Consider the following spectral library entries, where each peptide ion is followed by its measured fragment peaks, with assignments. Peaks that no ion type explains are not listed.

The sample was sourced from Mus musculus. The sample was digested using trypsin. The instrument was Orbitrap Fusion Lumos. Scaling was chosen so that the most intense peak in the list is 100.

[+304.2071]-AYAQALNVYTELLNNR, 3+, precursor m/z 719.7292
101.07	46	imm Q
136.08	65	imm Y
175.12	23	y1+
305.22	40	whole tag
376.25	45	b1+
516.29	17	y4+
539.32	86	b2+
610.36	75	b3+
629.37	35	y5+
721.39	27	b4-NH3+
738.42	100	b4+
809.45	74	b5+
1022.53	47	y8+
1235.64	20	y10+
Estimated confidence: 99%